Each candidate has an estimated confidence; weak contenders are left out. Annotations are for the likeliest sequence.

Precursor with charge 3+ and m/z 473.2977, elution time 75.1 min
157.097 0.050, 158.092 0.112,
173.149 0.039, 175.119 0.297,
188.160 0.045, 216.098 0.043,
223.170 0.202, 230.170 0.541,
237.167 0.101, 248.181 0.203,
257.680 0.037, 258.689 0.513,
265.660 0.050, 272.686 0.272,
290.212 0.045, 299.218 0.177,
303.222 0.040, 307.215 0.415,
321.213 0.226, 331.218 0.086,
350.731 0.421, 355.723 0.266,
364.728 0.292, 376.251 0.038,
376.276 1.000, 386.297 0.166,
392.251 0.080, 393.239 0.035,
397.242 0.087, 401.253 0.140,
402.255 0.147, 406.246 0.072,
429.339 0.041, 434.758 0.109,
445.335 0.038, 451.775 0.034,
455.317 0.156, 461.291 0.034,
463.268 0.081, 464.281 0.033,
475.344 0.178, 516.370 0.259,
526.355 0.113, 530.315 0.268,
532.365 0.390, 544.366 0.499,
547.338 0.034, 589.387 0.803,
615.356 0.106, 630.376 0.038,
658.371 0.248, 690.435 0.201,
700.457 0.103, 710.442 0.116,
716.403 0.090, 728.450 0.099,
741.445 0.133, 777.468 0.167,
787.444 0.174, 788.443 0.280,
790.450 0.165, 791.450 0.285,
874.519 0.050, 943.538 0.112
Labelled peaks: y1 = 376.276, y2 = 475.344, y4 = 690.435, b6 = 728.450, b8 = 943.538, b6-H2O = 710.442, a6 = 700.457, whole tag = 230.170
Top hit: [TMT6plex]-GSGAILNTVK[TMT6plex], probability 90%
Mods: a TMT 6/10/11-plex tag on the N-terminus and a TMT 6/10/11-plex tag on K10
Molecular formula: C57[13C]8H114N14[15N]2O18
Bond coverage: 3 of 9
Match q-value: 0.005
Protein match: DENN domain-containing protein 1A (DENND1A, Q8TEH3)
Protein positions: 411-420
Species: Homo sapiens
Neutral mass: 1416.871 Da

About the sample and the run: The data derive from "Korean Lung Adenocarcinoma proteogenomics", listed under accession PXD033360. Organism: Homo sapiens. Conditions of this sample: material: lung tissue; clinical group: never-smoker lung adenocarcinoma without EGFR or ALK alteration; extract: tryptic peptides, high-pH reversed-phase fraction, global proteome; fraction: 7. Proteins were cut into peptides with trypsin. Data were collected with HCD fragmentation on Q Exactive.